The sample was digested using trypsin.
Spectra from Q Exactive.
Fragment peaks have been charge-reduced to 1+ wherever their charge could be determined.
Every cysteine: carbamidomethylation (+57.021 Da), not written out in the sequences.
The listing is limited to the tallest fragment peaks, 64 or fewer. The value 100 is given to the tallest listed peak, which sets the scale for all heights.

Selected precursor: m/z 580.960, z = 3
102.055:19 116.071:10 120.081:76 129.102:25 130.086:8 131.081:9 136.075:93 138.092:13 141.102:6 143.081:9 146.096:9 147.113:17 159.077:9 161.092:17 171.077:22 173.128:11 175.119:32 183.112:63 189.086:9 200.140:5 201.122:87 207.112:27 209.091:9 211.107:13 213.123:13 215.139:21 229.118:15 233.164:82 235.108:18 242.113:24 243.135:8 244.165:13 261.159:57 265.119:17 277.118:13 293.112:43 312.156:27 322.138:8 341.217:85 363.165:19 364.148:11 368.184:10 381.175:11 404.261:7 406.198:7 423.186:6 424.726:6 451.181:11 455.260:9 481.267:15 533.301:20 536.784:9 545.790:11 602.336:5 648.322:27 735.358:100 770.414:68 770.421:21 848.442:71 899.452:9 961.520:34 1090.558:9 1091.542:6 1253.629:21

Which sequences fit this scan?
EITSAYEVLSDETKR
Estimated confidence: 99%
Could also be: none

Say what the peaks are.
102.055 = a1 | 136.075 = imm. Y | 175.119 = y1 | 215.139 = a2 | 243.135 = b2 | 322.138 = SAY internal | 364.148 = AYE internal | 368.184 = y6^2+ | 404.261 = y3 | 423.186 = TSAY internal | 424.726 = y7^2+ | 451.181 = SAYE internal | 533.301 = y4 | 648.322 = y5 | 735.358 = y6 | 848.442 = y7

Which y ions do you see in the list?
y1, y3, y4, y5, y6 and y7.

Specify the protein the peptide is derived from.
Type I co-chaperone YDJ1 (DASC09_007880, A0AAV5QH13, Saccharomycopsis crataegensis), residues 49 to 63.